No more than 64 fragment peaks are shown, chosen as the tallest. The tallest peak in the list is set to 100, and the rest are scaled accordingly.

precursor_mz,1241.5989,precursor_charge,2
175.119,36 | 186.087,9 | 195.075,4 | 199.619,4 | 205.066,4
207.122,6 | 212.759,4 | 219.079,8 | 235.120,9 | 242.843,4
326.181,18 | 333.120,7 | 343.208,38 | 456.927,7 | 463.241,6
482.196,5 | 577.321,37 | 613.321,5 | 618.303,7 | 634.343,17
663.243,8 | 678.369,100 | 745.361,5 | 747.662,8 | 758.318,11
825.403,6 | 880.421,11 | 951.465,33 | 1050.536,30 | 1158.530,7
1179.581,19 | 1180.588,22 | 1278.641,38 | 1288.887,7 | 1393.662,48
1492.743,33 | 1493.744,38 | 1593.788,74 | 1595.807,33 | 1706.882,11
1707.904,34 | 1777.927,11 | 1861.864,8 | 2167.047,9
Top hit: IDGSGQM[Oxidation]AITVDVEVASDTPHPAR, almost certain, 99%
Elemental formula: C103H168N30O39S | Monoisotopic mass: 2481.1806 Da | Bond coverage: 14 of 23 | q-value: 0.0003 | Observed mass: 2481.183 Da | Residues whose order the peaks leave open: I1-M7, S17-D18, P20-H21, P22-A23
Fragment ions: 175.119 = y1+, 186.087 = internal GQ, 207.122 = internal PH-CO, 219.079 = internal M[Oxidation]A, 235.120 = internal PH, 326.181 = y3-NH3+, 333.120 = internal GQM[Oxidation], 343.208 = y3+, 463.241 = y4-NH3+, 577.321 = y5+, 678.369 = y6+, 758.318 = b8-H2O+, 880.421 = y8+, 951.465 = y9+, 1050.536 = y10+, 1179.581 = y11+, 1180.588 = y11+ isotope, 1278.641 = y12+, 1393.662 = y13+, 1492.743 = y14+, 1493.744 = y14+ isotope, 1593.788 = y15+, 1706.882 = y16+, 1777.927 = y17+

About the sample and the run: The protein sample was treated with trypsin for digestion. Peptides were fragmented with HCD.